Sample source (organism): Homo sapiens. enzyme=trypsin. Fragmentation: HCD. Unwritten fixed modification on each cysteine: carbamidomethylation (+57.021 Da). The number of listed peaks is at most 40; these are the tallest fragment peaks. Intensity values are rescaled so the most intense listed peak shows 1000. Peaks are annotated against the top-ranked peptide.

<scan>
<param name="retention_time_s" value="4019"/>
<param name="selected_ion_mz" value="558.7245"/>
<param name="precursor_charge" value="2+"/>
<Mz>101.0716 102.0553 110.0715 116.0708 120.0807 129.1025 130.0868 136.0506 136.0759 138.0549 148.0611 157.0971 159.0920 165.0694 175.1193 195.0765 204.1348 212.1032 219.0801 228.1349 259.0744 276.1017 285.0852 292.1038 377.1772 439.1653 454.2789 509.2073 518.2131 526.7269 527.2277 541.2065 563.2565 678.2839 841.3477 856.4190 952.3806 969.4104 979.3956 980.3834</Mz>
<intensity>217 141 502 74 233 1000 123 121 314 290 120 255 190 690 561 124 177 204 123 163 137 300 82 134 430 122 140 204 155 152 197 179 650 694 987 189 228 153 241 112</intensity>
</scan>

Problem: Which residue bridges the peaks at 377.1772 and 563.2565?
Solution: The difference is 186.0793, which corresponds to tryptophan (W), residue mass 186.0793.

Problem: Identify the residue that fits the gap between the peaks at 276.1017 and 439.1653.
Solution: The residue mass of tyrosine (Y) is 163.0633, which matches the gap of 163.0636.

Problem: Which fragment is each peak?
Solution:
ion	m/z
immonium Q	101.0716
immonium Y	136.0759
immonium W	159.0920
y1	175.1193
b2-CH4SO	212.1032
b2-NH3	259.0744
b2	276.1017
y3	377.1772
b3	439.1653
precursor-CH4SO++	526.7269
precursor-CH4SO++ M+1	527.2277
y4	563.2565
y5	678.2839
y6	841.3477
y7-NH3	952.3806
y7	969.4104

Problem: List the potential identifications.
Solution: M(ox)QYDWSDR, 0.99